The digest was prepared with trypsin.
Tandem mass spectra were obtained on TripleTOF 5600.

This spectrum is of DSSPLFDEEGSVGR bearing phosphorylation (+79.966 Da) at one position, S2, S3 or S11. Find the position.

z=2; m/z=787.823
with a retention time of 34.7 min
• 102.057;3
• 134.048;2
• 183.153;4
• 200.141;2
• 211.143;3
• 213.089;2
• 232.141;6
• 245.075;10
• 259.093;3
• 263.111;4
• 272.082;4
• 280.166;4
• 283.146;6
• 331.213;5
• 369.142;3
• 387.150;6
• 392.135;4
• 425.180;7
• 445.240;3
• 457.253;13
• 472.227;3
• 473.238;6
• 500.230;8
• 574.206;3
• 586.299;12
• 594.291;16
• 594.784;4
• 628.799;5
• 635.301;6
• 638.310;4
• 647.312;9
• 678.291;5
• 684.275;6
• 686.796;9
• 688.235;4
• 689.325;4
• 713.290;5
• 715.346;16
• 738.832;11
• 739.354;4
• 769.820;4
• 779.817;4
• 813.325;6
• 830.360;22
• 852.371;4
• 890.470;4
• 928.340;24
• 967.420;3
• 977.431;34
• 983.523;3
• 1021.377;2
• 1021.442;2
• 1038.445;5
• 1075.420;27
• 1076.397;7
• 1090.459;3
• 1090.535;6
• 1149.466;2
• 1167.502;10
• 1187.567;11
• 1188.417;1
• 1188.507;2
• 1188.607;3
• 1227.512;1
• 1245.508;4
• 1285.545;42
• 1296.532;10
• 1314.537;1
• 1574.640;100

The modification lies on S11, hence DSSPLFDEEGS(+79.97)VGR. There is a fit between y8 at 928.340, y9 at 1075.420 and y11 at 1285.545 and S11, and none between y8 at 928.340, y9 at 1075.420 and y11 at 1285.545 and S3. y8 at 928.340, y9 at 1075.420 and y11 at 1285.545 can be explained by S11 but not by S2.

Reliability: 99%
Peaks accounted for: 232.141 y2 | 259.093 int(EE) | 331.213 y3 | 369.142 b4-18 | 387.150 b4 | 457.253 y5-98 | 500.230 b5 | 586.299 y6-98 | 594.291 y11-98^2+ | 647.312 b6 | 678.291 y12-17^2+ | 684.275 y6 | 686.796 y12^2+ | 715.346 y7-98 | 738.832 parent-98^2+ | 813.325 y7 | 830.360 y8-98 | 928.340 y8 | 977.431 y9-98 | 1075.420 y9 | 1090.535 y10-98 | 1187.567 y11-98 | 1188.507 y10 | 1245.508 b12-98 | 1285.545 y11 | 1574.640 parent